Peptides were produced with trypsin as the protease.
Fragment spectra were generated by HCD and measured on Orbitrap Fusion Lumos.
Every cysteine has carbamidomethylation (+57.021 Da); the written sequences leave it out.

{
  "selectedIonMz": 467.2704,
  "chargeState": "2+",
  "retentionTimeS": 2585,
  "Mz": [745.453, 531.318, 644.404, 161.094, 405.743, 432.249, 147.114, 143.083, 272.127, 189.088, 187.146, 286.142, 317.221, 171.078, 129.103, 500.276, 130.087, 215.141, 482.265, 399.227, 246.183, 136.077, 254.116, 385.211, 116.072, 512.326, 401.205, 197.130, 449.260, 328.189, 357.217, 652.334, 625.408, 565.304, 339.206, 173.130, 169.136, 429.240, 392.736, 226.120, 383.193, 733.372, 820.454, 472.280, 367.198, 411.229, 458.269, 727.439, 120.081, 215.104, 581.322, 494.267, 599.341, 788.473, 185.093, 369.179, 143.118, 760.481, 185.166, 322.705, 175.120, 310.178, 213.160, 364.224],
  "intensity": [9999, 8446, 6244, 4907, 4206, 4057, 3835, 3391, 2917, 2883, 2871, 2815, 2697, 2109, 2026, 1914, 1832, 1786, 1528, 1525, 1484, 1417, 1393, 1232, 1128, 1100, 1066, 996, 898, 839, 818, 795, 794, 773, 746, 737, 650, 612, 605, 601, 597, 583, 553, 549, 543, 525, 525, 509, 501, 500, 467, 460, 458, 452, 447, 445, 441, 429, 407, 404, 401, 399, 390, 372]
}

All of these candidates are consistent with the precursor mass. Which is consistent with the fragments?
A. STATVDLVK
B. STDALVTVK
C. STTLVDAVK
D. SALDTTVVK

Option C.

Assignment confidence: 99%
Fragment annotation: 147.11 -> y1 | 246.18 -> y2 | 317.22 -> y3 | 432.25 -> y4 | 531.32 -> y5 | 644.40 -> y6 | 322.71 -> y6++ | 745.45 -> y7 | 189.09 -> b2 | 129.10 -> y1-H2O | 130.09 -> y1-NH3 | 727.44 -> y7-H2O | 364.22 -> y7-H2O++ | 171.08 -> b2-H2O | 272.13 -> b3-H2O | 385.21 -> b4-H2O | 161.09 -> a2 | 458.27 -> p-H2O++ | 185.17 -> LV-CO internal | 187.15 -> TL-CO internal | 197.13 -> TL-H2O internal | 213.16 -> LV internal | 215.10 -> VD internal | 215.14 -> TL internal | 286.14 -> VDA internal | 328.19 -> LVD internal | 399.23 -> LVDA internal | 429.24 -> TLVD internal